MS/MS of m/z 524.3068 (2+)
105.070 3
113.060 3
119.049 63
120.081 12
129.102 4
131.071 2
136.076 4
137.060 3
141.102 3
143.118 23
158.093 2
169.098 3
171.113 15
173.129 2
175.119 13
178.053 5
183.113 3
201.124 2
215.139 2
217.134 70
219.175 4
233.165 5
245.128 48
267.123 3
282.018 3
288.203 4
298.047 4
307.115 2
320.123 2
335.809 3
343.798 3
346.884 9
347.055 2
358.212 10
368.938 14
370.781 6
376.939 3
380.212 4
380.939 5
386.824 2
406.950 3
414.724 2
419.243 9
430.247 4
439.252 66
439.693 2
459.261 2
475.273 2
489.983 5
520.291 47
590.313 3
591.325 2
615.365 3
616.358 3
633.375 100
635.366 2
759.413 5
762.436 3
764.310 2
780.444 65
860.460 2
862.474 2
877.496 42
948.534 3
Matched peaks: y(5) = 633.38 | PF-28 internal = 217.13 | y(7)^2 = 439.25 | y(6) = 780.44 | PF internal = 245.13 | y(4) = 520.29 | y(7) = 877.50 | a(2) = 143.12 | b(2) = 171.11 | y(1) = 175.12 | immonium F = 120.08 | PFL internal = 358.21 | y(3) = 419.24 | y(7)-18^2 = 430.25 | y(2) = 288.20 | y(8) = 948.53 | y(5)-18 = 615.37 | AP internal = 169.10 | y(6)-18 = 762.44 | AP-28 internal = 141.10 | PFLT internal = 459.26 | LT internal = 215.14 | y(1)-17 = 158.09
First choice: VAPFLTMLR, probability 0.99
Modified residues: none
Theoretical neutral mass: 1046.5947 Da
Precursor error: +4.2 ppm
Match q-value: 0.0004
Taxon: Burkholderia thailandensis

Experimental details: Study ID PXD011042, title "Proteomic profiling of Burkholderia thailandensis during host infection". Species listed for the study: Homo sapiens and Burkholderia thailandensis. Click reaction with biotin-alkyne and streptavidin enrichment; short SDS-PAGE lane cut into 10 bands, in-gel trypsin digestion; nanoLC C18 coupled to Q Exactive, data-dependent top-15, label-free spectral counting. The sample: extract: total lysate (input); fraction: gel band 10. Digest: trypsin. Instrument of acquisition: Q Exactive.